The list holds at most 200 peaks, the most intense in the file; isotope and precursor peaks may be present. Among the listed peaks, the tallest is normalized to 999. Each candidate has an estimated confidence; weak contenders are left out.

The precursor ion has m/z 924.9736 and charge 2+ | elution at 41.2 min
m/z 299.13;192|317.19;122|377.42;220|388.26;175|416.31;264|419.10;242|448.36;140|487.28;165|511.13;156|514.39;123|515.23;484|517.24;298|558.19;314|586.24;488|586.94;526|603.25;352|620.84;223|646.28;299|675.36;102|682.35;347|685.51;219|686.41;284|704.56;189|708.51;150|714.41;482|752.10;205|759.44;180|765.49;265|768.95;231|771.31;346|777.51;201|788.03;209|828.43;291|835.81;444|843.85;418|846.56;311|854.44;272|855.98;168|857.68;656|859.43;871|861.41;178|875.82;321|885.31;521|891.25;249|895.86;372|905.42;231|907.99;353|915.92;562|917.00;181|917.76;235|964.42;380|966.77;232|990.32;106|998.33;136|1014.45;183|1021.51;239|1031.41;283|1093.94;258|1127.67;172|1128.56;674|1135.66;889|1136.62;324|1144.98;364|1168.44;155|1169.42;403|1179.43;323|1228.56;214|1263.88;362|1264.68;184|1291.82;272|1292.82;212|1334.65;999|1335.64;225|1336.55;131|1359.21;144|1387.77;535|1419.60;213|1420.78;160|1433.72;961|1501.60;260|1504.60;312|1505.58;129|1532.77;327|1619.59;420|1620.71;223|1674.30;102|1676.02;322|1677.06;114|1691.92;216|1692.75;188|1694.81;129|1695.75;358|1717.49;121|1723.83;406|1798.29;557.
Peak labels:
ion	m/z
y3	317.19
y6	558.19
y9	964.42
y11	1135.66
y12	1263.88
y13	1334.65
y14	1433.72
b2	416.31
b3	515.23
b4	586.24
b5	714.41
b6	771.31
b7	885.31
b8	1014.45
b9	1128.56
b10	1291.82
b12	1419.60
b13	1532.77
y3-H2O	299.13
a2	388.26
a5	686.41
y5 or a3	487.28
precursor-H2O++	915.92
y11 iso1	1136.62
b10 iso1	1292.82
y13 iso1	1335.64
b12 iso1	1420.78
Leading candidate: (tmt)-GEVAQGNENYAGIAAR [very strong, 99%]
Modifications: a TMT 6/10/11-plex tag on the N-terminus
Chemical formula: C75[13C]4H126N23[15N]O27
Calculated mass: 1847.9329 Da
Mass error: -0.1 ppm
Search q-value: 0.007
Measured neutral mass: 1847.933 Da
Specificity: one end was not made by the enzyme
Stretches of unproven order: G1-E2, A11-G12, A14-R16

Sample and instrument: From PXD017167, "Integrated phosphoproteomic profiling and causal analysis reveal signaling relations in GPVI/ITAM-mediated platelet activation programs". The sample under study is from Homo sapiens. Platelet lysis in deoxycholate, trypsin digestion, anti-pTyr immunoaffinity enrichment then TiO2 phosphopeptide enrichment, TMT 10-plex labeling, 2D reversed-phase LC-MS/MS (SPS-MS3) on Orbitrap Fusion. Conditions of this sample: material: washed platelets; clinical group: healthy; extract: phosphotyrosine immunoaffinity enriched peptides. Digestion: trypsin. Precursors were fragmented using CID; instrument: Orbitrap Fusion ETD. The fragment scans are low resolution (about ±0.5 m/z).